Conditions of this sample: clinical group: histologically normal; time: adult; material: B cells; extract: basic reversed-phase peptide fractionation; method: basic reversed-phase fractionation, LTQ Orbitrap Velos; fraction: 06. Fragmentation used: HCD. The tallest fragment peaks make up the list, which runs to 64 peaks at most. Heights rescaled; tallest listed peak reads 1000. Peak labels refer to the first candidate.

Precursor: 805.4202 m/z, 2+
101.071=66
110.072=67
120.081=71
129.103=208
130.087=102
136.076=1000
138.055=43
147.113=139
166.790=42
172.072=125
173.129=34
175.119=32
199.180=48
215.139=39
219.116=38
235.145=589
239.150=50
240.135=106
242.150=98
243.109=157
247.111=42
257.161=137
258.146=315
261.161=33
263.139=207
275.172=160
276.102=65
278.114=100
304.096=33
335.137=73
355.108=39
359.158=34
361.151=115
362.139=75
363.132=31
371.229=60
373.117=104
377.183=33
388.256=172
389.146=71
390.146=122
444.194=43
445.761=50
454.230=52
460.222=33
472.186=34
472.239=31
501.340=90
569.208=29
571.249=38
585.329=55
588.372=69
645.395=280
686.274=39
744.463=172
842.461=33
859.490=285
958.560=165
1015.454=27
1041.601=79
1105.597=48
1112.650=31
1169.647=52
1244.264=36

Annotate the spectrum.
147.113 (y1), 275.172 (y2), 388.256 (y3), 501.340 (y4), 588.372 (y5), 645.395 (y6), 744.463 (y7), 859.490 (y8), 958.560 (y9), 1105.597 (y10), 263.139 (b2), 377.183 (b3), 129.103 (y1-H2O), 130.087 (y1-NH3), 257.161 (y2-H2O), 258.146 (y2-NH3), 371.229 (y3-NH3), 842.461 (y8-NH3), 1041.601 (y10-CH4SO), 235.145 (a2), 172.072 (int NG), 219.116 (int M[+15.9949]V-CO), 242.150 (int LQ), 243.109 (int NGA), 247.111 (int M[+15.9949]V), 276.102 (int GAM[+15.9949]), 278.114 (int YN), 335.137 (int YNG), 359.158 (int DVGS), 362.139 (int M[+15.9949]VD), 390.146 (int NGAM[+15.9949]), 101.071 (imm. Q), 136.076 (imm. Y)

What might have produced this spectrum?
{"VYNGAM[+15.9949]VDVGSLLQK": 0.99}

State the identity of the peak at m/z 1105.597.
At m/z 1105.597 the ion is y10, which denotes the last 10 residues (MVDVGSLLQK), charge 1+.